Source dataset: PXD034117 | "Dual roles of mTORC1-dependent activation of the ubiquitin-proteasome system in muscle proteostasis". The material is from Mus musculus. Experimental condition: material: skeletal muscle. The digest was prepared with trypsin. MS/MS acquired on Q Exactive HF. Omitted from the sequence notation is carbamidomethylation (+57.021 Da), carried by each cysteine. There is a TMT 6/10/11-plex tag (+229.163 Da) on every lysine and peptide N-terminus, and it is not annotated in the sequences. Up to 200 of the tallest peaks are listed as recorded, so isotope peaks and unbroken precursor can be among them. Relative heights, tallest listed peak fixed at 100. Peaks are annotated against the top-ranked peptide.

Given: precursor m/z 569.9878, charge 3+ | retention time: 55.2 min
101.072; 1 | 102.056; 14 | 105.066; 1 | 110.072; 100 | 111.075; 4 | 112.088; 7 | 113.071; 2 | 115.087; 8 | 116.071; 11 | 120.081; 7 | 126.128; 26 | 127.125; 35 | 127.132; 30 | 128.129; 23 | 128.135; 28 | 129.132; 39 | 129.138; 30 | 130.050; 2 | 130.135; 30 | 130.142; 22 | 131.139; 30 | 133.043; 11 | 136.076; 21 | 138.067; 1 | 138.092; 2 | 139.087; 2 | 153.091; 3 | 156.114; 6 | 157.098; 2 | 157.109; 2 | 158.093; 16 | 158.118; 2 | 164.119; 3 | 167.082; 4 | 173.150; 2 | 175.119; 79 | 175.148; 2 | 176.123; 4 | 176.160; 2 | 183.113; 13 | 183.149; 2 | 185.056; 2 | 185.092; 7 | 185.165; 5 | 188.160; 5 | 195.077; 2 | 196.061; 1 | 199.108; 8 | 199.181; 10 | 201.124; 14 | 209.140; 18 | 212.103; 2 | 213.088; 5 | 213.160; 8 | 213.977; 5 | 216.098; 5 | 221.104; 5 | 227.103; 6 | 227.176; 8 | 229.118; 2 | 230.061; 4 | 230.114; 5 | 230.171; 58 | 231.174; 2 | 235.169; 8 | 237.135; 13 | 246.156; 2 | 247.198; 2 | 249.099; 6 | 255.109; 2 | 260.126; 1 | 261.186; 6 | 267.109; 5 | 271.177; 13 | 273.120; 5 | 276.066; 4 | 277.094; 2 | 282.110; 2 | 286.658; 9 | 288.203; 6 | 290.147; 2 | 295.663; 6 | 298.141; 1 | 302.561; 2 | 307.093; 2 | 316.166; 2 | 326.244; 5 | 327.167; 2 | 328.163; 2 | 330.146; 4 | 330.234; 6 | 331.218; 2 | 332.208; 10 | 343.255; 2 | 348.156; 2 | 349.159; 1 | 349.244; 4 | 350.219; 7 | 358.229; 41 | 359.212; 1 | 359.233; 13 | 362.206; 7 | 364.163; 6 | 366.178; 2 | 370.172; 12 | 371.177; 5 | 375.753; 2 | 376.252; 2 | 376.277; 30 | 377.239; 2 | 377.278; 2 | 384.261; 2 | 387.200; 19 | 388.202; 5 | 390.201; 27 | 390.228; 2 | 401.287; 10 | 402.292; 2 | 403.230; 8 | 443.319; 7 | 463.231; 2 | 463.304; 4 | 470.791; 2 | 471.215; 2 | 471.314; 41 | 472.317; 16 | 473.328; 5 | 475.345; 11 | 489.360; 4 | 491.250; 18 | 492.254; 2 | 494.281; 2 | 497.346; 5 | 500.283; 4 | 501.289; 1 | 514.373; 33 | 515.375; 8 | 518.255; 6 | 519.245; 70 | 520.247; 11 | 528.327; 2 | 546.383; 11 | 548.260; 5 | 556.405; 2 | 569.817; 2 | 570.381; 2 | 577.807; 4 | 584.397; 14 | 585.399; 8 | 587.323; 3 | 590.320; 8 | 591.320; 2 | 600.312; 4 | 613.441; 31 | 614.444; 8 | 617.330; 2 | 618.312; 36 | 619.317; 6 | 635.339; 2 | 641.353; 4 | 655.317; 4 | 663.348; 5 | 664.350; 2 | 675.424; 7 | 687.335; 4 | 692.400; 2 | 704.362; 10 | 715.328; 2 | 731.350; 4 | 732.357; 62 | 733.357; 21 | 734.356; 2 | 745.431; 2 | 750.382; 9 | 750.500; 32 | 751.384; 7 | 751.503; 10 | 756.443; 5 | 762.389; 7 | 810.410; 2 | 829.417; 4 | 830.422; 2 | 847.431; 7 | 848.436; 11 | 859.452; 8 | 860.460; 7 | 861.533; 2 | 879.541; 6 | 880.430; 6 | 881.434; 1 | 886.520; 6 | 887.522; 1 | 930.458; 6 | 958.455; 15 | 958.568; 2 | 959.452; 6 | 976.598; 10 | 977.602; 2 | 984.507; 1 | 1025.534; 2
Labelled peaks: 175.119 (y1), 288.203 (y2), 401.287 (y3), 514.373 (y4), 613.441 (y5), 750.500 (y6), 375.753 (y6^2+), 879.541 (y7), 976.598 (y8), 390.201 (b1), 519.245 (b2), 618.312 (b3), 732.357 (b4), 829.417 (b5), 958.455 (b6), 548.260 (b7^2+), 157.109 (y1-18), 158.093 (y1-17), 271.177 (y2-17), 384.261 (y3-17), 497.346 (y4-17), 861.533 (y7-18), 715.328 (b4-17), 362.206 (a1), 491.250 (a2), 590.320 (a3), 704.362 (a4), 930.458 (a6), 185.165 (internal VI-28), 199.108 (internal PE-28), 199.181 (internal IL-28), 201.124 (internal EV-28), 209.140 (internal HV-28), 212.103 (internal NP), 213.160 (internal VI), 227.103 (internal PE), 227.176 (internal IL), 229.118 (internal EV), 237.135 (internal HV), 249.099 (internal EH-18), 267.109 (internal EH), 326.244 (internal VIL), 350.219 (internal HVI), 364.163 (internal PEH), 366.178 (internal EHV), 463.231 (internal PEHV), 463.304 (internal HVIL), 102.056 (Imm-E), 110.072 (Imm-H), 112.088 (Imm-R-17), 133.043 (Imm-C(cam)), 230.171 (whole tag), 126.128 (tag reporter), 127.125 (tag reporter), 127.132 (tag reporter), 128.129 (tag reporter), 128.135 (tag reporter), 129.132 (tag reporter), 129.138 (tag reporter), 130.135 (tag reporter), 130.142 (tag reporter), 131.139 (tag reporter), 111.075 (Imm-H iso1), 176.123 (y1 iso1), 231.174 (whole tag iso1), 376.252 (y6^2+ iso1), 402.292 (y3 iso1), 492.254 (a2 iso1), 515.375 (y4 iso1), 520.247 (b2 iso1), 591.320 (a3 iso1), 614.444 (y5 iso1), 619.317 (b3 iso1), 733.357 (b4 iso1), 734.356 (b4 iso2), 751.503 (y6 iso1), 830.422 (b5 iso1), 959.452 (b6 iso1), 977.602 (y8 iso1)
Best match: CEVNPEHVILLR
Certainty: 99%
Chemical formula: C72[13C]4H127N20[15N]O21S
Mass error: +4.4 ppm
Bonds covered: 11 of 11
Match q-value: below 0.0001
Protein: Protein cordon-bleu (Cobl, Q5NBX1)
Location: 188-199
Organism: Mus musculus
Observed mass: 1706.942 Da